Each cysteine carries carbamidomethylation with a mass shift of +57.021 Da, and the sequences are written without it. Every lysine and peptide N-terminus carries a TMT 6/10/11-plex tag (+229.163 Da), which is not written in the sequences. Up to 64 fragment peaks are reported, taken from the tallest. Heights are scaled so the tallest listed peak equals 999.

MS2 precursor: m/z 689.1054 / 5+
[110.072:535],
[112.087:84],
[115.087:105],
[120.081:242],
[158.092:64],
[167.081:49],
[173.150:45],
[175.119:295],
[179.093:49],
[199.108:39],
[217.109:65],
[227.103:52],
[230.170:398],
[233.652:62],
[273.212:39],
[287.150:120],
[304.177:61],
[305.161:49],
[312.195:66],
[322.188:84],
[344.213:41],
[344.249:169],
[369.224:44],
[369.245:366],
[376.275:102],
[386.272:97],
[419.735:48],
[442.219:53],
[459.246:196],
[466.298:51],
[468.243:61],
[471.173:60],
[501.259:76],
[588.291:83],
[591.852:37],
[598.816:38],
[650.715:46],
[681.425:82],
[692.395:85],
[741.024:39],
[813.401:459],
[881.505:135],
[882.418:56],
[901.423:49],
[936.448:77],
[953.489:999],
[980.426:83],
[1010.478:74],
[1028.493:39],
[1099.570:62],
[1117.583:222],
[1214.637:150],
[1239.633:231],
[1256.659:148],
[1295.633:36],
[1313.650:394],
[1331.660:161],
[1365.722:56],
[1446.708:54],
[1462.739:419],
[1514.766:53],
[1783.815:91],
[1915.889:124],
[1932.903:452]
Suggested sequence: RPPEEDFRHS(+79.97)PEEDFRQS(+79.97)PQEHFR (prob. 99%)
Modifications: phosphorylation on S10 and phosphorylation on S18; Chemical formula: C140[13C]4H212N43[15N]O51P2; Share of listed intensity explained: 68%; Bonds covered: 9 of 23; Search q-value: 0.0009; Taxon: Homo sapiens; Order not shown by the fragments: P2-E5, F7-R8, H9-S18, P19-Q20
What each peak is: 110.07 imm. H, 112.09 imm. R-NH3, 120.08 imm. F, 158.09 y(1)-NH3+, 175.12 y(1)+, 199.11 int(PE-CO), 227.10 int(PE), 230.17 cleaved tag, 233.65 b(2)-NH3++, 304.18 y(2)-H2O+, 305.16 y(2)-NH3+, 322.19 y(2)+, 386.27 b(1)+, 419.74 b(5)++, 442.22 y(3)-NH3+, 459.25 y(3)+, 466.30 b(2)-NH3+, 468.24 b(6)-H2O++, 471.17 int(PEED), 588.29 y(4)+, 692.40 b(4)-NH3+, 813.40 y(6)+, 882.42 y(7)-H3PO4+, 953.49 b(6)+, 1010.48 y(8)-H3PO4+, 1239.63 b(8)-NH3+, 1256.66 b(8)+, 1313.65 y(10)-H3PO4+, 1462.74 b(10)-H3PO4+, 1783.82 y(14)-H3PO4+, 1932.90 b(14)-H3PO4+

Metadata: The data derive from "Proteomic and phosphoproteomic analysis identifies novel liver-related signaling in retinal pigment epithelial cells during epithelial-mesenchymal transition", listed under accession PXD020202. Sample origin: Homo sapiens. Recorded for this sample: strain: hiPSC-derived retinal pigment epithelium (from IMR-90 fibroblast iPSCs); material: cells. The digestion used trypsin. The mass spectrometer used for acquisition was Q Exactive. Peaks come from MaxQuant's processed lists, in which most multiply charged fragments are given as 1+.